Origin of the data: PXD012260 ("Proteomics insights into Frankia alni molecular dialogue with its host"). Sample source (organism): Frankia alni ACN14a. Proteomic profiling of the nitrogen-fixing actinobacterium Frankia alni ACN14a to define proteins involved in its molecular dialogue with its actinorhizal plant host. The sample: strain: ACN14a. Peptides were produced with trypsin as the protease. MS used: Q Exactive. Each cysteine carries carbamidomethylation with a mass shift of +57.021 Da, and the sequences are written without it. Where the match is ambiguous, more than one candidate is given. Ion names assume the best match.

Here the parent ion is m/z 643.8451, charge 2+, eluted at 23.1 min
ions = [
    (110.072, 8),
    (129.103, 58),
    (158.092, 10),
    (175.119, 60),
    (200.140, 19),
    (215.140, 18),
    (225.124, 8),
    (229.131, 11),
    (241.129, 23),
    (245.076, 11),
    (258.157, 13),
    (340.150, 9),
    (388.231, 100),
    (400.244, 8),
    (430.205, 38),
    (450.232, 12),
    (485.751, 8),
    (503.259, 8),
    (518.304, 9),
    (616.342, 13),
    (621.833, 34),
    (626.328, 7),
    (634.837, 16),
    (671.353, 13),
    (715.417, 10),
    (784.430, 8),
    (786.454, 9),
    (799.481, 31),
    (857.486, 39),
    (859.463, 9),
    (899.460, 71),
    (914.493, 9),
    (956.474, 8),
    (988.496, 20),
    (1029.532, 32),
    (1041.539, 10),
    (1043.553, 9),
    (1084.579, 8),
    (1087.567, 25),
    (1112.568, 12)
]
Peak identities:
y_1-NH3+ 158.09
y_1+ 175.12
y_2-NH3+ 229.13
b_2-NH3+ 241.13
b_2+ 258.16
y_4+ 388.23
b_4+ 430.21
b_9++ 450.23
b_10++ 485.75
y_5+ 503.26
y_6+ 616.34
precursor-H2O++ 634.84
b_7+ 671.35
y_7+ 715.42
b_8+ 784.43
y_8+ 786.45
y_9+ 857.49
b_9+ 899.46
y_11+ 1029.53
b_11+ 1041.54
a_12+ 1084.58
b_12+ 1112.57
Peptide: TRGDAAVLDAAAR
Probability correct: 99%
Mods: none
Molecular formula: C52H91N19O19
Monoisotopic mass: 1285.6739 Da
Precursor mass error: +1.4 ppm
Intensity explained: 63%
Source protein: Histidinol dehydrogenase (hisD, Q0RFU6)
Protein positions: 44-56
Measured neutral mass: 1285.676 Da
Order taken from the database: T1-R2, G3-D4